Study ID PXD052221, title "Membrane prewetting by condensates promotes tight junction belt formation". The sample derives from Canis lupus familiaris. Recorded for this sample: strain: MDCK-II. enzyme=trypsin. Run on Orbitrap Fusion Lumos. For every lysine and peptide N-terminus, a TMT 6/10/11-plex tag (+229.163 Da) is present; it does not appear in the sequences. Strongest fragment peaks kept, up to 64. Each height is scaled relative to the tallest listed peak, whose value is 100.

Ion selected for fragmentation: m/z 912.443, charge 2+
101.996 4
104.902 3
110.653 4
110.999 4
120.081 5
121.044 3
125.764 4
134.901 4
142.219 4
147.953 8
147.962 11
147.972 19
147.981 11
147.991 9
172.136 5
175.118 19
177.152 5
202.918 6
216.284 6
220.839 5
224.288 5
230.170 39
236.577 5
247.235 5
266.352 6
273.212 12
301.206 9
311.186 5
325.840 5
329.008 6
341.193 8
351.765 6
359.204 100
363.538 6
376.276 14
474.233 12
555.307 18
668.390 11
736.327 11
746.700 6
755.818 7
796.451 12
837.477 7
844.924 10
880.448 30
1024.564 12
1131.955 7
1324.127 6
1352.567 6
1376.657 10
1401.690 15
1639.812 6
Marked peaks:
* 175.118 = y1 +R
* 359.204 = y3 +PS
* 474.233 = y4 +D
* 736.327 = y6 +FD
* 1376.657 = y12
* 301.206 = b1 +A
* 341.193 = y3-H2O
* 555.307 = b4-CH4SO
* 668.390 = b5-CH4SO
* 796.451 = b6-CH4SO
* 1024.564 = b8-CH4SO
* 1401.690 = b11-CH4SO
* 273.212 = a1
* 880.448 = parent-CH4SO 2+
* 120.081 = immonium F
* 230.170 = cleaved tag
Best candidate: AM(ox)GNLQIDFDDPSR
How sure: 90%
Mods: oxidation on M2; Calculated mass: 1822.8723 Da; Cleavages seen: 6 of 13; From protein: Guanine nucleotide-binding protein G(i) subunit alpha-2 (GNAI2, P38400); Protein's organism: Canis lupus; Stretches of unproven order: G3-D8, F9-D10, P12-S13